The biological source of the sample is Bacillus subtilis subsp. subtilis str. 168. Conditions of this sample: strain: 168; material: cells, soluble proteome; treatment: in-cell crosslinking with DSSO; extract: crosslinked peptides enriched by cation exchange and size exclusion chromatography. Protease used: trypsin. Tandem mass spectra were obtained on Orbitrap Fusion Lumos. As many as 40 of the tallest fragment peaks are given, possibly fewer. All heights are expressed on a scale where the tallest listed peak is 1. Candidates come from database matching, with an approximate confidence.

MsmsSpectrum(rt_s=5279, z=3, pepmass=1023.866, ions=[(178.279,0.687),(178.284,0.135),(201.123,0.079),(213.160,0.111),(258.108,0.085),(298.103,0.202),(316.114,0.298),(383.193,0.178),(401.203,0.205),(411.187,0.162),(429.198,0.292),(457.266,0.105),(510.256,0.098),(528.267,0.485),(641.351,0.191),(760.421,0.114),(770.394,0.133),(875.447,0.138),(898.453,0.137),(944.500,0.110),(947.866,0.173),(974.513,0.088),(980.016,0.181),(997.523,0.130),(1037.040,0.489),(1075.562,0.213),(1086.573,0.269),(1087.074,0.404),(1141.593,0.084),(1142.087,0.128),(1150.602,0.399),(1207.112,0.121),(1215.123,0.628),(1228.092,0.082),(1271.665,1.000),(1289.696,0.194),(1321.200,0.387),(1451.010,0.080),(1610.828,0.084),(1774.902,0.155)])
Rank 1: EADIVIEQVNAIENELTITVDEENKLK 0.99
Modified residues: none; Bond coverage: 15 of 26; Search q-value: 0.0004; Protein match: Phosphoglucomutase (pgcA, P18159); Species: Bacillus subtilis; Measured neutral mass: 3068.576 Da; Order not fixed by the main ion series: E1-D3, E13-L16, T17-I18, E22-K27
Assigned peaks: y22^2 = 1271.67, y21^2 = 1215.12, y18^2 = 1037.04, b5 = 528.27, y19^2 M+1 = 1087.07, y20^2 = 1150.60, y23^2 = 1321.20, b3 = 316.11, b4 = 429.20, y19^2 = 1086.57, y9 = 1075.56, a4 = 401.20, b3-18 = 298.10, y11 = 1289.70, b6 = 641.35, y17^2 = 980.02, b4-18 = 411.19, y15 = 1774.90, y7 = 875.45, b8 = 898.45, b7 = 770.39, b9 = 997.52, y20-17^2 = 1142.09, y6 = 760.42, internal-IV = 213.16, y16^2 = 944.50, internal-ELTI = 457.27, b5-18 = 510.26, y8 = 974.51, internal-EQ = 258.11, y20-18^2 = 1141.59, internal-TV = 201.12